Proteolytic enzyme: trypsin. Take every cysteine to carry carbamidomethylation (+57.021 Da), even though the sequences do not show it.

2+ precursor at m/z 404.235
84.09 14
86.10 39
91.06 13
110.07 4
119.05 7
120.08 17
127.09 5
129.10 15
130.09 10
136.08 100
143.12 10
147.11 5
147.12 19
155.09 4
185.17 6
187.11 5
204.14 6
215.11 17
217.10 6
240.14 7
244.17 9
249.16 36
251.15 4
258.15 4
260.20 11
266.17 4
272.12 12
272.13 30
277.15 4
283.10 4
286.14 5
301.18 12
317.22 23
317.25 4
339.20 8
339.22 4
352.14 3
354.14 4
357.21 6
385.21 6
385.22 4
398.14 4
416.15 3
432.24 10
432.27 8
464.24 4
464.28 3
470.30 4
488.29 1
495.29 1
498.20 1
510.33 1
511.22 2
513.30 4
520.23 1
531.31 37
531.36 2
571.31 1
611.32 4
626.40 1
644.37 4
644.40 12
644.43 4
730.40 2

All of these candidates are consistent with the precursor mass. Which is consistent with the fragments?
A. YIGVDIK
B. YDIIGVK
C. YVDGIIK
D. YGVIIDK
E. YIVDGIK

Option: E; peptide: YIVDGIK. Tally of matched b and y ions: 4 for A, 1 for B, 2 for C, 1 for D and 6 for E.

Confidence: 98%
Annotation: 249.16: a2 | 260.20: y2 | 277.15: b2 | 317.22: y3 | 385.21: internal IVDG | 432.24: y4 | 513.30: y5-H2O | 531.31: y5 | 644.40: y6